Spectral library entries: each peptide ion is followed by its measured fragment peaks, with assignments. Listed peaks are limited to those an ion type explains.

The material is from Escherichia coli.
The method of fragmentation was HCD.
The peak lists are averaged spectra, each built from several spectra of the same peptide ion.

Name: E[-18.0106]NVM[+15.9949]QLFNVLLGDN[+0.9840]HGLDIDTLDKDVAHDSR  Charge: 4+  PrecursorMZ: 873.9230
120.0792: 359 Imm-F
175.1179: 200 y1
186.1220: 171 internal-NV-CO
214.1171: 208 internal-NV
226.0795: 421 b2
262.1161: 364 internal-FN
262.1478: 813 y2
297.1528: 353 a3
325.1477: 513 b3
327.1999: 159 internal-NVL
361.1855: 221 internal-FNV
585.2794: 170 y5
628.8055: 238 y11++
684.3376: 317 y6
685.3292: 138 y6 isotope
799.3649: 248 y7
800.3785: 173 y14++
807.3922: 179 y22+++
885.4238: 169 y16++
885.9308: 235 y16++ isotope
927.4536: 491 y8
953.9521: 558 y17++
1002.4802: 371 y18-H2O++
1011.4744: 367 y18++
1011.9636: 352 y18++ isotope
1042.4952: 205 y9
1097.4952: 999 y20++
1154.0370: 601 y21++
1210.5802: 381 y22++
1211.0653: 268 y22++ isotope
1256.6196: 243 y11
1260.1200: 148 y23++
1317.1459: 200 y24++
1371.6469: 170 y12
Confidence in the match: firm, 99%

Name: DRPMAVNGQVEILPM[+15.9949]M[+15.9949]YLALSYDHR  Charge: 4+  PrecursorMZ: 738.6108
101.0714: 107 Imm-Q
102.0553: 107 Imm-E
104.0531: 107 Imm-M
110.0714: 115 Imm-H
136.0760: 210 Imm-Y
173.1284: 122 internal-LS-CO
175.1192: 248 y1
186.0875: 140 internal-GQ
201.1236: 176 internal-LS
215.1391: 127 internal-EI-CO
229.1184: 251 internal-VE
243.1331: 133 internal-EI
245.0952: 149 internal-PM[+15.9949]
272.1348: 115 b2
312.1782: 571 y2
342.2031: 115 internal-VEI
421.2040: 116 b8++
476.7231: 107 b9-NH3++
485.2327: 108 b9++
500.2262: 123 b4
571.2631: 410 b5
590.2731: 116 y4
599.2881: 204 b11++
670.3354: 373 b6
677.2966: 250 y5
732.8482: 358 y12-CH4SO++
733.3514: 366 y12-CH4SO++ isotope
764.8478: 835 y12++
765.3482: 999 y12++ isotope
784.3755: 211 b7
789.3928: 110 y13-CH4SO++
790.3880: 240 y6
821.3937: 182 y13++
821.9023: 217 y13++ isotope
841.3985: 127 b8
861.4209: 290 y7
952.4339: 148 b9-NH3
969.4562: 424 b9
974.5045: 147 y8
1197.5746: 152 b11
Confidence in the match: firm, 99%

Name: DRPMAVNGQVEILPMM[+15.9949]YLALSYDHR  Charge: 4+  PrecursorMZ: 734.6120
101.0717: 100 Imm-Q
110.0719: 148 Imm-H
136.0762: 258 Imm-Y
172.0722: 127 internal-NG
175.1196: 293 y1
186.0879: 173 internal-GQ
199.1813: 119 internal-IL-CO
201.1065: 124 internal-PM-CO
201.1241: 159 internal-LS
215.1399: 250 internal-EI-CO
227.1761: 88 internal-IL
229.1015: 170 internal-PM
229.1190: 400 internal-VE
243.1348: 209 internal-EI
255.1096: 126 b2-NH3
272.1368: 141 b2
312.1786: 999 y2
342.2036: 216 internal-VEI
376.1372: 406 internal-PMM[+15.9949]
421.2042: 146 b8++
476.2295: 99 b9-H2O++
485.2340: 100 b9++
500.2293: 129 b4
539.2017: 179 internal-PMM[+15.9949]Y
543.2721: 119 a5
571.2673: 629 b5
590.2730: 156 y4
642.3415: 188 a6
670.3367: 562 b6
677.3012: 412 y5
723.3211: 131 internal-PMM[+15.9949]YLA
724.8543: 224 y12-CH4SO++
756.8542: 779 y12++
784.3786: 311 b7
790.3866: 351 y6
813.3982: 316 y13++
841.4009: 227 b8
861.4238: 619 y7
941.4630: 196 a9
952.4332: 180 b9-NH3
969.4594: 628 b9
974.5076: 317 y8
1137.5713: 307 y9
1197.5685: 212 b11
1220.6104: 106 y10-CH4SO
1284.6082: 89 y10
1448.7021: 221 y12-CH4SO
1512.7017: 239 y12
Confidence in the match: good, 85%
Alternatives: DRPMAVNGQVEILPM[+15.9949]MYLALSYDHR [speculative, 10%]